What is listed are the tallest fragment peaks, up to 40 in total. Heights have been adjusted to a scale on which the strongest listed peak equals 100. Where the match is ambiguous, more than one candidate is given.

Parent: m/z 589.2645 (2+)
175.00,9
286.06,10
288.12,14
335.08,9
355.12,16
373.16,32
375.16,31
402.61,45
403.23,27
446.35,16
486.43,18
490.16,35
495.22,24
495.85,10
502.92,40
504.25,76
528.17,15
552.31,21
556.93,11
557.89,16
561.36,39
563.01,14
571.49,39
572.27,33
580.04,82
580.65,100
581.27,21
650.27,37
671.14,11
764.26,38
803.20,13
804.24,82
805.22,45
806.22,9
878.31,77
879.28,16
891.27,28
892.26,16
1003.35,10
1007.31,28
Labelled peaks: 175.00 -> y1; 288.12 -> y2; 375.16 -> y3; 490.16 -> y4; 650.27 -> y5; 764.26 -> y6; 878.31 -> y7; 1007.31 -> y8; 504.25 -> y8++; 528.17 -> b5; 803.20 -> b7; 1003.35 -> b9; 495.22 -> y8-H2O++; 671.14 -> b6-NH3; 580.65 -> p-H2O++; 879.28 -> y7 iso1
ID: GLENNC(+57.02)DSLR
How sure: 99%
Alternative assignments: none close
Calculated mass: 1176.5193 Da | Matched intensity: 44% | Bonds covered: 8 of 9

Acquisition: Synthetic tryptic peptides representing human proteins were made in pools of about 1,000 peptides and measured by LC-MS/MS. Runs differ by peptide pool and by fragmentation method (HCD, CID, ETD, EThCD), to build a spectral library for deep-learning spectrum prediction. Conditions of this sample: run type: standard; material: synthetic tryptic peptide pool. Mass spectrometer: Orbitrap Fusion ETD. Fragmentation method: CID. The fragment scans are low resolution (about ±0.5 m/z). The sample consists of synthetic peptides.